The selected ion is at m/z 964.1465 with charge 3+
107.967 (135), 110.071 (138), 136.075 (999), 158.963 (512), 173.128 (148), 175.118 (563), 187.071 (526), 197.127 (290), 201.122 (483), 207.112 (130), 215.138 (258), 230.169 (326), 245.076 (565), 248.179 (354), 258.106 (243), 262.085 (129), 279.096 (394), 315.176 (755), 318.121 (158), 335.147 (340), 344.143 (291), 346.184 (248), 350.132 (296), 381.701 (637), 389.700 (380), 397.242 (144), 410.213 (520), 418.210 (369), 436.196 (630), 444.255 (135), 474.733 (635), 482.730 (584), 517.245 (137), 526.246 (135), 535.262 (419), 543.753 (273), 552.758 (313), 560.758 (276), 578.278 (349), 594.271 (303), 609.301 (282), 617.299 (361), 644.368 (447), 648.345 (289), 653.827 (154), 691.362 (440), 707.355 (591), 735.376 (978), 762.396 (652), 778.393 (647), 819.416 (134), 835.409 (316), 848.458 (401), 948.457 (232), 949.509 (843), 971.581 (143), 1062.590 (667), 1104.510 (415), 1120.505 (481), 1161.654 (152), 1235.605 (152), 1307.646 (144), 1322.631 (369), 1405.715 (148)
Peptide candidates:
1. [+229.1629]-GSGM[+31.9898]IAGESSLAYDEVITISLVTC[+57.0215]R | 85%
Modifications: a TMT 6/10/11-plex tag on the N-terminus, dioxidation on M4 and carbamidomethylation on C24; Formula: C119[13C]4H205N30[15N]O44S2; Precursor mass error: -4.4 ppm; Intensity explained: 44%; Cleavages seen: 16 of 24; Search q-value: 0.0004; Source protein: Acetyl-CoA carboxylase 1 (Acaca, Q5SWU9); Protein positions: 1798-1822; Observed mass: 2889.418 Da; Residues whose order the peaks leave open: G1-M4, E8-A12, D14-E15
Fragment assignments: 136.075 Imm-Y, 175.118 y1, 230.169 cleaved tag, 258.106 internal AGE, 318.121 y2-NH3, 335.147 y2, 344.143 internal DEV, 350.132 internal AYD, 436.196 y3, 517.245 y4-H2O, 535.262 y4, 594.271 b4, 648.345 y5, 707.355 b5, 735.376 y6, 778.393 b6, 835.409 b7, 848.458 y7, 949.509 y8, 1062.590 y9, 1120.505 b10-H2O, 1161.654 y10, 1322.631 b12, 1405.715 y12

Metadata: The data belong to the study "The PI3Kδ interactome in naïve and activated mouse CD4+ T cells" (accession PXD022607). Sample species: Mus musculus. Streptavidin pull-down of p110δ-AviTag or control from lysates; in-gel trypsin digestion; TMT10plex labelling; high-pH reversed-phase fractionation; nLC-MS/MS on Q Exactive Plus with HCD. Sample details: material: CD4+ T cell blasts; extract: streptavidin affinity purification; mixed: p110δ-AviTag vs control pull-down, unstimulated vs TCR-stimulated. Protein cleavage by trypsin. Instrument and fragmentation method: Q Exactive Plus, HCD.